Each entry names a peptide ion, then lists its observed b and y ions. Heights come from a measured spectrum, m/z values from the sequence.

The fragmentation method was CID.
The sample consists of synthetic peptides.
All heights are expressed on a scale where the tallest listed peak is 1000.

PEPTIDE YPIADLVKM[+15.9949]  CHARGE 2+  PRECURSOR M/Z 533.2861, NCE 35
<peaks>
166.053 ... 90 "y1"
261.123 ... 190 "b2"
294.148 ... 180 "y2"
374.207 ... 110 "b3"
393.217 ... 90 "y3"
403.228 ... 60 "y7^2+"
445.245 ... 100 "b4"
451.754 ... 1000 "y8^2+"
506.301 ... 140 "y4"
560.271 ... 110 "b5"
621.328 ... 330 "y5"
673.356 ... 60 "b6"
692.365 ... 620 "y6"
772.424 ... 190 "b7"
805.449 ... 490 "y7"
900.519 ... 210 "b8"
902.502 ... 100 "y8"
</peaks>

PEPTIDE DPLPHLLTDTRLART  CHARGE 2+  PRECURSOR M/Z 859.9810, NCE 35
<peaks>
697.399 ... 20 "y12^2+"
717.437 ... 60 "y6"
753.941 ... 20 "y13^2+"
800.452 ... 30 "b14^2+"
802.468 ... 1000 "y14^2+"
887.499 ... 30 "b8"
1002.525 ... 30 "b9"
</peaks>

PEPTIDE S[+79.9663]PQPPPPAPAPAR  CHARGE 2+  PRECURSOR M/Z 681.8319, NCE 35
<peaks>
246.156 ... 10 "y2"
265.058 ... 50 "b2"
340.198 ... 20 "y7^2+"
343.209 ... 60 "y3"
388.724 ... 70 "y8^2+"
393.117 ... 200 "b3"
414.246 ... 20 "y4"
437.251 ... 170 "y9^2+"
485.777 ... 1000 "y10^2+"
490.170 ... 30 "b4"
511.299 ... 150 "y5"
549.806 ... 120 "y11^2+"
582.336 ... 30 "y6"
587.223 ... 60 "b5"
598.333 ... 30 "y12^2+"
776.441 ... 70 "y8"
852.365 ... 60 "b8"
873.494 ... 90 "y9"
970.547 ... 780 "y10"
1020.455 ... 40 "b10"
1117.508 ... 10 "b11"
1188.545 ... 30 "b12"
</peaks>

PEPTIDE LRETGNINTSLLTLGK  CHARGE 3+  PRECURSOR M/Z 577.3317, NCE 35
<peaks>
204.134 ... 130 "y2"
317.218 ... 174 "y3"
336.177 ... 130 "b6^2+"
392.719 ... 739 "b7^2+"
416.761 ... 130 "y8^2+"
418.266 ... 565 "y4"
449.741 ... 478 "b8^2+"
473.782 ... 261 "y9^2+"
500.283 ... 783 "b4"
530.324 ... 174 "y10^2+"
531.350 ... 826 "y5"
543.781 ... 348 "b10^2+"
557.304 ... 826 "b5"
600.323 ... 391 "b11^2+"
644.434 ... 565 "y6"
656.865 ... 522 "b12^2+"
671.347 ... 1000 "b6"
707.388 ... 217 "b13^2+"
730.901 ... 43 "y14^2+"
731.466 ... 870 "y7"
763.930 ... 304 "b14^2+"
784.431 ... 696 "b7"
792.441 ... 130 "b15^2+"
832.514 ... 522 "y8"
898.474 ... 261 "b8"
946.557 ... 478 "y9"
</peaks>

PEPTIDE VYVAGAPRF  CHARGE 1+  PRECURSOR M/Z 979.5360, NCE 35
<peaks>
362.207 ... 43 "b3"
419.240 ... 362 "y3"
433.245 ... 43 "b4"
490.277 ... 319 "y4"
547.299 ... 277 "y5"
561.303 ... 362 "b6"
618.336 ... 149 "y6"
717.404 ... 192 "y7"
814.457 ... 1000 "b8"
</peaks>

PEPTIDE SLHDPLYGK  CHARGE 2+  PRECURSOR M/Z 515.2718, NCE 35
<peaks>
201.123 ... 10 "b2"
204.134 ... 30 "y2"
338.182 ... 60 "b3"
367.198 ... 40 "y3"
415.214 ... 1000 "y7^2+"
453.209 ... 170 "b4"
471.756 ... 40 "y8^2+"
577.334 ... 340 "y5"
663.346 ... 30 "b6"
692.361 ... 170 "y6"
826.409 ... 40 "b7"
829.420 ... 100 "y7"
883.431 ... 20 "b8"
</peaks>

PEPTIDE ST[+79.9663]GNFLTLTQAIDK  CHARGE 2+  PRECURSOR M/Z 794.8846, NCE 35
<peaks>
262.140 ... 170 "y2"
326.075 ... 10 "b3"
375.224 ... 90 "y3"
394.729 ... 50 "y7^2+"
440.118 ... 50 "b4"
445.253 ... 30 "y8^2+"
446.261 ... 230 "y4"
574.320 ... 230 "y5"
575.329 ... 60 "y10^2+"
587.186 ... 110 "b5"
632.351 ... 40 "y11^2+"
660.862 ... 150 "y12^2+"
675.367 ... 630 "y6"
700.270 ... 570 "b6"
751.369 ... 150 "y13^2+"
788.451 ... 160 "y7"
801.318 ... 30 "b7"
889.499 ... 1000 "y8"
914.402 ... 110 "b8"
1002.583 ... 480 "y9"
1015.450 ... 70 "b9"
1143.508 ... 70 "b10"
1149.651 ... 220 "y10"
1214.545 ... 50 "b11"
1263.694 ... 50 "y11"
1320.716 ... 40 "y12"
1327.629 ... 80 "b12"
1442.656 ... 90 "b13"
</peaks>